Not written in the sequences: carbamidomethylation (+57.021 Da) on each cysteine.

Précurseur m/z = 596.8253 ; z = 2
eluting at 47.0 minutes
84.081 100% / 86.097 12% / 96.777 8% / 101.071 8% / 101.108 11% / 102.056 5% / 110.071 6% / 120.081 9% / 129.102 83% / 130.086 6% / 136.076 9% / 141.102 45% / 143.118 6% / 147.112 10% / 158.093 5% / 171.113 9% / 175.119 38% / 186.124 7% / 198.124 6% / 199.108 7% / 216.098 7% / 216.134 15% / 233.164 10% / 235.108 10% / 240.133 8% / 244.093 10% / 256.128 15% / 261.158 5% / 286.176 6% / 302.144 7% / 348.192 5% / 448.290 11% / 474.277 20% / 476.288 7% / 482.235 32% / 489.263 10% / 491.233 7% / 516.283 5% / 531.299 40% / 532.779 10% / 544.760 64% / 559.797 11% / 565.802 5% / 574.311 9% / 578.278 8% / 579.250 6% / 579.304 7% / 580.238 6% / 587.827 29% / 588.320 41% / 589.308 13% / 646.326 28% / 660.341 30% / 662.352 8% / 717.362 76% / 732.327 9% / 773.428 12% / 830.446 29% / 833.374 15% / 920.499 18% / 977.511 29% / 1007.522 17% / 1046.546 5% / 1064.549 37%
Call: IFRNEGISTR
Assignment confidence: confident
Molecular formula: C51H85N17O16; Monoisotopic mass: 1191.6360 Da; Explained intensity: 23%; Cleavages seen: 6 of 9; Neutral mass: 1191.636 Da; Residues the ladder does not order: I1-F2, R3-N4, S8-T9
Peak identities:
84.081 100% [unassigned] / 86.097 12% [immonium L/I] / 96.777 8% [unassigned] / 101.071 8% [unassigned] / 101.108 11% [unassigned] / 102.056 5% [immonium E] / 110.071 6% [unassigned] / 120.081 9% [immonium F] / 129.102 83% [unassigned] / 130.086 6% [unassigned] / 136.076 9% [unassigned] / 141.102 45% [unassigned] / 143.118 6% [unassigned] / 147.112 10% [unassigned] / 158.093 5% [y1-NH3] / 171.113 9% [unassigned] / 175.119 38% [y1] / 186.124 7% [unassigned] / 198.124 6% [unassigned] / 199.108 7% [unassigned] / 216.098 7% [unassigned] / 216.134 15% [unassigned] / 233.164 10% [a2] / 235.108 10% [unassigned] / 240.133 8% [unassigned] / 244.093 10% [unassigned] / 256.128 15% [unassigned] / 261.158 5% [b2] / 286.176 6% [unassigned] / 302.144 7% [unassigned] / 348.192 5% [unassigned] / 448.290 11% [unassigned] / 474.277 20% [unassigned] / 476.288 7% [unassigned] / 482.235 32% [unassigned] / 489.263 10% [unassigned] / 491.233 7% [unassigned] / 516.283 5% [unassigned] / 531.299 40% [b4] / 532.779 10% [unassigned] / 544.760 64% [unassigned] / 559.797 11% [unassigned] / 565.802 5% [unassigned] / 574.311 9% [unassigned] / 578.278 8% [unassigned] / 579.250 6% [unassigned] / 579.304 7% [unassigned] / 580.238 6% [unassigned] / 587.827 29% [unassigned] / 588.320 41% [unassigned] / 589.308 13% [unassigned] / 646.326 28% [unassigned] / 660.341 30% [b5] / 662.352 8% [unassigned] / 717.362 76% [b6] / 732.327 9% [unassigned] / 773.428 12% [unassigned] / 830.446 29% [b7] / 833.374 15% [unassigned] / 920.499 18% [unassigned] / 977.511 29% [unassigned] / 1007.522 17% [unassigned] / 1046.546 5% [unassigned] / 1064.549 37% [unassigned]

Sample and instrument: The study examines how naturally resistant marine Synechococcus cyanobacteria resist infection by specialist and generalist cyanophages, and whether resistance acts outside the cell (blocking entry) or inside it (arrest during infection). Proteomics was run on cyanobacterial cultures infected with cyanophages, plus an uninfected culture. Experimental condition: organism: Synechococcus; treatment: cyanophage infection. Proteolysis was carried out with trypsin. MS/MS on Q Exactive, fragmentation by HCD.